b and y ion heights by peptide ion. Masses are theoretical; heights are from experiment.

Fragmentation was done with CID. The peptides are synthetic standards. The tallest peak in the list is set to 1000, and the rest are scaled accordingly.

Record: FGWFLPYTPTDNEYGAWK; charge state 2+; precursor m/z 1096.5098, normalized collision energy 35
391.176=30 = b3
538.245=40 = b4
624.314=10 = y5
651.329=150 = b5
748.382=10 = b6
771.349=30 = y13^2+
827.891=50 = y14^2+
867.400=30 = y7
911.445=50 = b7
994.465=70 = y16^2+
1012.493=90 = b8
1180.527=250 = y10
1281.575=100 = y11
1325.620=10 = b11
1444.638=20 = y12
1541.691=1000 = y13
1654.775=60 = y14
1859.828=10 = b16

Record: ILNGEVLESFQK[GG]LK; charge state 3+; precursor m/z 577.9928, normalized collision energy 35
227.175=100 = b2
260.197=10 = y2
341.218=20 = b3
389.235=10 = y5^2+
398.240=10 = b4
432.751=40 = y6^2+
497.272=20 = y7^2+
502.335=40 = y3
527.282=20 = b5
553.814=20 = y8^2+
603.348=20 = y9^2+
626.351=30 = b6
630.393=60 = y4
667.869=20 = y10^2+
696.380=130 = y11^2+
736.891=80 = b12^2+
739.435=20 = b7
753.402=1000 = y12^2+
777.462=30 = y5
793.433=20 = b13^2+
809.944=240 = y13^2+
864.494=40 = y6
868.477=20 = b8
993.536=20 = y7
1106.620=10 = y8

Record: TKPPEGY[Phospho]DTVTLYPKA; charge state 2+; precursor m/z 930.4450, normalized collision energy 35
315.203=40 = y3
478.266=30 = y4
692.398=20 = y6
767.347=20 = y13^2+
815.874=1000 = y14^2+
885.921=10 = b15^2+
892.514=30 = y8
968.376=10 = b8
1168.492=10 = b10
1307.592=20 = y11
1382.624=30 = b12
1533.687=10 = y13
1545.687=80 = b13
1630.740=30 = y14

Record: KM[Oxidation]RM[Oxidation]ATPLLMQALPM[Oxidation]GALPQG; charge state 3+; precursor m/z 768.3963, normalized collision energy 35
301.151=120 = y3
414.235=10 = y4
603.314=30 = b10^2+
667.343=30 = b11^2+
702.862=40 = b12^2+
751.359=30 = b6
759.404=60 = b13^2+
786.381=50 = y8
881.448=20 = b15^2+
945.477=80 = b17^2+
970.503=50 = y10
1002.019=1000 = b18^2+

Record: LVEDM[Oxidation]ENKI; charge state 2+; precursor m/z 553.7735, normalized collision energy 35
213.160=310 = b2
260.197=70 = y2
342.202=80 = b3
374.240=80 = y3
447.697=150 = y7^2+
457.229=70 = b4
488.226=260 = b8^2+
497.232=90 = y8^2+
503.282=50 = y4
604.265=60 = b5
650.318=80 = y5
733.307=70 = b6
765.345=230 = y6
847.350=160 = b7
894.387=1000 = y7
975.445=160 = b8
993.456=50 = y8

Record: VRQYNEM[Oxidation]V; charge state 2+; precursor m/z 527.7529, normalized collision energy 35
256.177=100 = b2
265.122=100 = y2
331.174=20 = b5^2+
384.235=40 = b3
394.164=80 = y3
395.696=30 = b6^2+
469.213=1000 = b7^2+
478.219=100 = y7^2+
508.207=70 = y4
547.299=130 = b4
661.342=150 = b5
671.271=20 = y5
790.384=190 = b6
799.329=130 = y6
937.420=60 = b7
955.430=10 = y7

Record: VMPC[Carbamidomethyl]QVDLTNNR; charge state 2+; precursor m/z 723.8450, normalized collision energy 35
504.252=20 = y4
608.791=1000 = y10^2+
617.337=20 = y5
715.327=50 = b6
732.363=20 = y6
831.432=10 = y7
943.438=10 = b8
1216.574=50 = y10

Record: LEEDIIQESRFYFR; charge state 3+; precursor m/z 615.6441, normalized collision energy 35
243.134=80 = b2
372.177=20 = b3
438.230=30 = y6^2+
487.203=20 = b4
502.751=30 = y7^2+
566.780=70 = y8^2+
600.288=30 = b5
623.322=60 = y9^2+
632.319=10 = y4
679.864=40 = y10^2+
680.841=30 = b11^2+
737.378=150 = y11^2+
801.899=1000 = y12^2+
866.420=150 = y13^2+

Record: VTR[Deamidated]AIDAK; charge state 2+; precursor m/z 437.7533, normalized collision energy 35
147.113=30 = y1
201.123=220 = b2
218.150=440 = y2
259.153=10 = y5^2+
329.182=60 = b6^2+
333.177=120 = y3
337.695=140 = y6^2+
358.208=60 = b3
388.219=180 = y7^2+
429.246=1000 = b4
446.261=70 = y4
517.298=370 = y5
542.330=50 = b5
657.357=360 = b6
674.383=380 = y6
728.394=10 = b7
775.431=40 = y7

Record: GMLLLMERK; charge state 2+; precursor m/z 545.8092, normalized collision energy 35
189.069=150 = b2
302.153=490 = b3
303.214=340 = y2
338.694=60 = y5^2+
395.236=210 = y6^2+
415.237=260 = b4
432.257=220 = y3
451.778=620 = y7^2+
472.756=60 = b8^2+
517.298=200 = y8^2+
528.321=440 = b5
563.297=750 = y4
659.362=110 = b6
676.381=1000 = y5
788.404=110 = b7
789.465=560 = y6
902.549=130 = y7
944.506=200 = b8